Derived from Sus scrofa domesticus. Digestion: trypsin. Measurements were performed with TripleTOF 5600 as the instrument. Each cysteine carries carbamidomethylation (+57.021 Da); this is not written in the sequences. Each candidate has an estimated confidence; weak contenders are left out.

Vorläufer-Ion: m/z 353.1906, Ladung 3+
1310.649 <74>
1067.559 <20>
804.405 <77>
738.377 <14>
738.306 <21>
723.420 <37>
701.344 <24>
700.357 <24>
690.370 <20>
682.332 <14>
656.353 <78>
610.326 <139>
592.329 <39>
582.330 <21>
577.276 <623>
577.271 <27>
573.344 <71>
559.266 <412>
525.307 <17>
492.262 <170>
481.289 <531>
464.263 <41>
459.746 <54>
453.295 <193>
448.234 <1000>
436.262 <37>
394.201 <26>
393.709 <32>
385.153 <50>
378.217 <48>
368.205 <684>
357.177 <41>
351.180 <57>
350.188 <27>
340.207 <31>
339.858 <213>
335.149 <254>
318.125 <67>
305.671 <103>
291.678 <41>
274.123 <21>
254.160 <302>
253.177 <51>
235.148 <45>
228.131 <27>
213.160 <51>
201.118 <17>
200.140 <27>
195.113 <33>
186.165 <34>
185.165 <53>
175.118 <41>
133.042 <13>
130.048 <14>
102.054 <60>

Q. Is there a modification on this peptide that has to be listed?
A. No reportable modification.

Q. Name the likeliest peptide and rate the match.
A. RPNIELCR
Probability correct: 99%

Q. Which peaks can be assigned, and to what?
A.
175.118	y1
335.149	y2
448.234	y3
577.276	y4
690.370	y5
804.405	y6
254.160	b2
368.205	b3
481.289	b4
610.326	b5
305.671	b5²⁺
723.420	b6
318.125	y2-NH3
559.266	y4-H2O
350.188	b3-H2O
351.180	b3-NH3
464.263	b4-NH3
592.329	b5-H2O
340.207	a3
453.295	a4
274.123	internal LC
357.177	internal NIE
102.054	immonium E
133.042	immonium C(cam)

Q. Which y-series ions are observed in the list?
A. y1, y2, y3, y4, y5 and y6.